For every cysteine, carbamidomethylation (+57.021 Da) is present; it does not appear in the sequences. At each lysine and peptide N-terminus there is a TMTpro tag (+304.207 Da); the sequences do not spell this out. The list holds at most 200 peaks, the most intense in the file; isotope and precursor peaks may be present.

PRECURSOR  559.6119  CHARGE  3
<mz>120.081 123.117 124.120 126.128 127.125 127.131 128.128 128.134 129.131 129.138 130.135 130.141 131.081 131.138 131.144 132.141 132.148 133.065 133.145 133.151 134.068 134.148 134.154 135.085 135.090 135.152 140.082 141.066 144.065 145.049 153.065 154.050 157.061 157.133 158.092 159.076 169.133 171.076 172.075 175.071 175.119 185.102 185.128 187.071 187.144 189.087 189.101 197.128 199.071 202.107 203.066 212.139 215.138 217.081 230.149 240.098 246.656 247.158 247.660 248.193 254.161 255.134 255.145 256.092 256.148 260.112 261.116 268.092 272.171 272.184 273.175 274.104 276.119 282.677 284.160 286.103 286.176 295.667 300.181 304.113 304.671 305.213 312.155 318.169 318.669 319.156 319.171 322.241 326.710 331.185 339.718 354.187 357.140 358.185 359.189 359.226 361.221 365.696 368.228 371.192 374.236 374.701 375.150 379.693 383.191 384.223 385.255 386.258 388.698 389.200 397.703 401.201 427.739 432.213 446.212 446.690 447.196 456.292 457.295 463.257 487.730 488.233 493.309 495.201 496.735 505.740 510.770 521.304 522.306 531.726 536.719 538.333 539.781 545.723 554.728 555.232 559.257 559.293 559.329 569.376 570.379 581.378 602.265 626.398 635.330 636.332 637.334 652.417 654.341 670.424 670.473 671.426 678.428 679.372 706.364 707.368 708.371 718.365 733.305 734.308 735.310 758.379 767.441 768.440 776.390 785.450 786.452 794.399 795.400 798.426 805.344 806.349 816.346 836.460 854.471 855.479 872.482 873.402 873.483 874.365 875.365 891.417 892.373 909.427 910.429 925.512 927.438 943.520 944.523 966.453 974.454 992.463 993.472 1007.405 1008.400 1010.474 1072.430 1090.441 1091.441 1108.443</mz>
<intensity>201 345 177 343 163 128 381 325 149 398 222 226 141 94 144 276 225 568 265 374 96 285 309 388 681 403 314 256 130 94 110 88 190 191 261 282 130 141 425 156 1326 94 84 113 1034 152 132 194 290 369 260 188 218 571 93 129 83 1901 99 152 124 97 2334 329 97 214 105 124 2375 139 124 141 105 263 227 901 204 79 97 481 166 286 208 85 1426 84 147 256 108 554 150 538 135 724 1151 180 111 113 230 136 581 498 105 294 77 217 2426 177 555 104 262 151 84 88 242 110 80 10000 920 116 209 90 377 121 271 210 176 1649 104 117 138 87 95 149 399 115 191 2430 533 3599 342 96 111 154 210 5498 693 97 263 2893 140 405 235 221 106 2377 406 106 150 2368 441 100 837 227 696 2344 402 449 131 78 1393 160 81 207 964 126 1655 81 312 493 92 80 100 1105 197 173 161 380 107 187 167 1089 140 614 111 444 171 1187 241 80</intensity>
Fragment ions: 120.081 imm. F | 126.128 reporter ion | 127.125 reporter ion | 127.131 reporter ion | 128.128 reporter ion | 128.134 reporter ion | 129.131 reporter ion | 129.138 reporter ion | 130.135 reporter ion | 130.141 reporter ion | 131.081 AS-CO internal | 131.138 reporter ion | 131.144 reporter ion | 132.141 reporter ion | 132.148 reporter ion | 133.145 reporter ion | 133.151 reporter ion | 134.148 reporter ion | 134.154 reporter ion | 135.152 reporter ion | 141.066 AS-H2O internal | 157.133 LA-CO internal | 158.092 y1-NH3+ | 159.076 AS internal | 175.071 SD-CO internal | 175.119 y1+ | 185.128 LA internal | 187.071 DA internal | 187.144 TL-CO internal | 189.087 DT-CO internal | 197.128 TL-H2O internal | 199.071 DT-H2O internal | 203.066 SD internal | 215.138 TL internal | 217.081 DT internal | 254.161 y2-H2O+ | 255.145 y2-NH3+ | 256.092 DAS-H2O internal | 256.148 y2-NH3+ M+1 | 272.171 y2+ | 273.175 y2+ M+1 | 274.104 DAS internal | 286.103 SDT-H2O internal | 286.176 TLA internal | 304.113 SDT internal | 305.213 intact tag | 326.710 y6-H2O++ | 368.228 y3-NH3+ | 375.150 ASDT internal | 384.223 y7-H2O++ | 385.255 y3+ | 386.258 y3+ M+1 | 401.201 DTLA internal | 427.739 y8-H2O++ | 456.292 y4+ | 457.295 y4+ M+1 | 463.257 y9-H2O++ | 521.304 b2-H3PO4+ | 522.306 b2-H3PO4+ M+1 | 569.376 y5+ | 570.379 y5+ M+1 | 636.332 b3-H3PO4+ | 637.334 b3-H3PO4+ M+1 | 652.417 y6-H2O+ | 670.424 y6+ | 671.426 y6+ M+1 | 707.368 b4-H3PO4+ | 708.371 b4-H3PO4+ M+1 | 734.308 b3+ | 735.310 b3+ M+1 | 767.441 y7-H2O+ | 768.440 y7-H2O+ M+1 | 785.450 y7+ | 786.452 y7+ M+1 | 794.399 b5-H3PO4+ | 795.400 b5-H3PO4+ M+1 | 805.344 b4+ | 806.349 b4+ M+1 | 854.471 y8-H2O+ | 855.479 y8-H2O+ M+1 | 872.482 y8+ | 873.483 y8+ M+1 | 874.365 b5-H2O+ | 875.365 b5-H2O+ M+1 | 892.373 b5+ | 909.427 b6-H3PO4+ | 910.429 b6-H3PO4+ M+1 | 925.512 y9-H2O+ | 943.520 y9+ | 944.523 y9+ M+1 | 1007.405 b6+ | 1008.400 b6+ M+1 | 1010.474 b7-H3PO4+ | 1090.441 b7-H2O+ | 1091.441 b7-H2O+ M+1 | 1108.443 b7+
Peptide matches: {"S[+79.9663]FDASDTLALPR": "near certain, 99%"}
PTMs: phosphorylation on S1
Formula: C64[13C]7H115N16[15N]2O26P
Theoretical neutral mass: 1675.8143 Da
Explained intensity: 70%
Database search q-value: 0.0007
Protein's organism: Homo sapiens
Measured neutral mass: 1675.814 Da
Order not fixed by the main ion series: S1-D3

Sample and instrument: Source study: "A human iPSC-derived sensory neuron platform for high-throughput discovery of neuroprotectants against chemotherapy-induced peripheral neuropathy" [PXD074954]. Species sampled: Homo sapiens. The sample: run type: fraction series; extract: Fe-NTA phosphopeptide enrichment; fraction: 14. Digestion was done with trypsin. The spectra come from Orbitrap Ascend, and fragmentation was by HCD.